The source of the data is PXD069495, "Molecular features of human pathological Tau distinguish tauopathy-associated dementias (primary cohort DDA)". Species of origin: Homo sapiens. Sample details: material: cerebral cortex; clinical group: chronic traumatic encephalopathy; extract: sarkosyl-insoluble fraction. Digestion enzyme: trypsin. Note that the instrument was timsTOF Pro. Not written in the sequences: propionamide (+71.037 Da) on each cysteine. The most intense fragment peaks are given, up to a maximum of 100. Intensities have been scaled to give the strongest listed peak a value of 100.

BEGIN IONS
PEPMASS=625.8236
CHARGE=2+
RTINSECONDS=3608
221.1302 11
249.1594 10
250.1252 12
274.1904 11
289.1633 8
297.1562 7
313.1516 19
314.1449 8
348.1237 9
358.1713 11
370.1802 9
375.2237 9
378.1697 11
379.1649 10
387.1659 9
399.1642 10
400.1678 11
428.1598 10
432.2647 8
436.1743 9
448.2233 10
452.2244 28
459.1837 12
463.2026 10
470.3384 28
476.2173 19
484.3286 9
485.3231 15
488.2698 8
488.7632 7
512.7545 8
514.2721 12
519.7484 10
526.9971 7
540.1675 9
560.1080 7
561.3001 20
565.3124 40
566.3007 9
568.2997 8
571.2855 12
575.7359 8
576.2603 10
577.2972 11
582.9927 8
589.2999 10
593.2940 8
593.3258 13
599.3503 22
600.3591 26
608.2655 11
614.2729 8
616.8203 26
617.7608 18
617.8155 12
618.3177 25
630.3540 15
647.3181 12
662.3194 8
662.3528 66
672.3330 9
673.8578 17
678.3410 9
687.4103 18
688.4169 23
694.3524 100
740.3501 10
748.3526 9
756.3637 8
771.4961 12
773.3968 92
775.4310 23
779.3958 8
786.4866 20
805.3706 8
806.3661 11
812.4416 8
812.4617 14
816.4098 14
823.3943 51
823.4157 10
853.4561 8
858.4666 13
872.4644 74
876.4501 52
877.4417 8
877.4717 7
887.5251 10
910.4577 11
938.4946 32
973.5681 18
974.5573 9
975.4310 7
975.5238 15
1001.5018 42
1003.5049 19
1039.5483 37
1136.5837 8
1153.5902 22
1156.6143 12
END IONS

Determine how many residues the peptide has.
Its length is 10 residues.

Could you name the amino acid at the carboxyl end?
Lysine [K].

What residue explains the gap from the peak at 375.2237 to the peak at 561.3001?
With a residue mass of 186.0793, tryptophan (W) matches the gap of 186.0764.

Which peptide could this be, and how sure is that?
{"PNTYITWIDK": 0.99}

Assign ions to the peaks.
{"662.3528": "y5", "1039.5483": "y8", "938.4946": "y7", "616.8203": "precursor-H2O(2+)", "775.4310": "y6", "1153.5902": "y9", "561.3001": "y4", "476.2173": "b4", "313.1516": "b3", "571.2855": "b5-H2O", "459.1837": "b4-NH3", "577.2972": "y9(2+)", "379.1649": "internal NTY", "589.2999": "b5", "448.2233": "a4", "375.2237": "y3", "672.3330": "b6-H2O", "568.2997": "y9-H2O(2+)"}

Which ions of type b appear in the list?
b3, b4 and b5.

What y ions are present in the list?
y3, y4, y5, y6, y7, y8 and y9.